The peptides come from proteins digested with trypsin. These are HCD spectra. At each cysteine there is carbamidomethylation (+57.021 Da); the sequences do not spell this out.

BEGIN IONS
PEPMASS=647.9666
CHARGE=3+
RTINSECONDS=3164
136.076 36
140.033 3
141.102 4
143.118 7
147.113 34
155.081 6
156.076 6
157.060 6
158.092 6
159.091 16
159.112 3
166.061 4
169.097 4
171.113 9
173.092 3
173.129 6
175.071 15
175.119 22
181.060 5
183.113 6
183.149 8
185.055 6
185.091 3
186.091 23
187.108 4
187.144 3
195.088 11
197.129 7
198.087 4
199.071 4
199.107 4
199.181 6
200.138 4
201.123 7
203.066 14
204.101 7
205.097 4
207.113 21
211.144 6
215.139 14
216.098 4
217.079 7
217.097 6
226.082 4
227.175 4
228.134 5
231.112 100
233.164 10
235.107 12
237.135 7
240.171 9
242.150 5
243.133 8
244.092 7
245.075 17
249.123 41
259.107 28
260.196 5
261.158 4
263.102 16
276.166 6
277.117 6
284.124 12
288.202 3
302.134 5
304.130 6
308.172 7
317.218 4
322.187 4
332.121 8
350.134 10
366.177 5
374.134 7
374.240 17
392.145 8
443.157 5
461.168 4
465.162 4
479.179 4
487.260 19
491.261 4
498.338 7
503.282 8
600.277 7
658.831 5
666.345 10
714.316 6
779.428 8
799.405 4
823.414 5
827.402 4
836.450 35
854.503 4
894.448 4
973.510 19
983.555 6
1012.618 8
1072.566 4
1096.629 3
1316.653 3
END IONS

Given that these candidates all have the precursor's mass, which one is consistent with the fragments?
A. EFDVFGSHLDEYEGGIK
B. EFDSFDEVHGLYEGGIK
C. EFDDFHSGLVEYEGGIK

Best fit: B
Matching the b and y ions to the spectrum gives 9 for A, 17 for B and 10 for C.

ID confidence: 0.99
Matched peaks: 249.123: a2; 136.076: Y immonium; 836.450: y8; 147.113: y1; 259.107: b2-H2O; 973.510: y9; 487.260: y9++; 374.240: y4; 350.134: int(FDS); 666.345: y6; 779.428: y7; 503.282: y5; 392.145: b3; 332.121: int(FDS-H2O); 374.134: b3-H2O; 308.172: int(HGL); 244.092: int(EGG); 277.117: b2; 260.196: y2; 366.177: int(EVH); 658.831: y12++; 228.134: int(GGI); 317.218: y3; 1072.566: y10; 226.082: int(EGG-H2O); 479.179: b4; 465.162: int(DSFD); 461.168: b4-H2O; 159.112: y3++; 1316.653: y12